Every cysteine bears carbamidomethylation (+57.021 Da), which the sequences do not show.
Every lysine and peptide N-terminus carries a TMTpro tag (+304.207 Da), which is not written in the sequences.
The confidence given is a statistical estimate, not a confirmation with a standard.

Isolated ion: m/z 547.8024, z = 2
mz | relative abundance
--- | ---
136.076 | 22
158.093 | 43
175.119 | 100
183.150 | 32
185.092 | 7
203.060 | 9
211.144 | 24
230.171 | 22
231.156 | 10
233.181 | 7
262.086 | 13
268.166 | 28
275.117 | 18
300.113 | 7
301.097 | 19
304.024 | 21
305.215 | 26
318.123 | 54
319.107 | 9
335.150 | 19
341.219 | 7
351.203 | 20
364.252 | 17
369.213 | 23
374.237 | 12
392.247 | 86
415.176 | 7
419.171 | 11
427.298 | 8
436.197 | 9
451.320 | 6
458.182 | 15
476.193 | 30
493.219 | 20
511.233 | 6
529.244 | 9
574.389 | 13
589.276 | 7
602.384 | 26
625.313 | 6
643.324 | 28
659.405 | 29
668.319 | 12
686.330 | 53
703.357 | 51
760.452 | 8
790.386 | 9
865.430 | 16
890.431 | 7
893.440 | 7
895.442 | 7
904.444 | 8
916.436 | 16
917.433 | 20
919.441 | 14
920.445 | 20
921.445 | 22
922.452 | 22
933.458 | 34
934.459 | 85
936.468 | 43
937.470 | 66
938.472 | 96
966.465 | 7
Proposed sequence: SPLGTCR, firm
Molecular formula: C39[13C]7H80N12[15N]2O14S
Precursor mass error: +2.5 ppm
Intensity explained: 46%
Bonds covered: 5 of 6
Taxon: Rattus norvegicus
Precursor neutral mass: 1093.590 Da
Peak identities:
158.09 y1-NH3
175.12 y1
268.17 int PLG
301.10 int GTC-H2O
305.22 cleaved tag
318.12 y2-NH3
319.11 int GTC
335.15 y2
364.25 a1
369.21 int PLGT
392.25 b1
419.17 y3-NH3
436.20 y3
476.19 y4-NH3
493.22 y4
529.24 int PLGTC
574.39 a3
589.28 y5-NH3
602.38 b3
659.41 b4
686.33 y6-NH3
703.36 y6
760.45 b5

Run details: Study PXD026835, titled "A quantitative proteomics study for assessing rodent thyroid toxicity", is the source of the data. In terms of species, the sample is from Rattus norvegicus. Sample details: strain: Wistar (RjHan:WI), male; material: liver; fraction: 1. The peptides result from digestion with trypsin. Instrument: Q Exactive HF (fragmentation by HCD).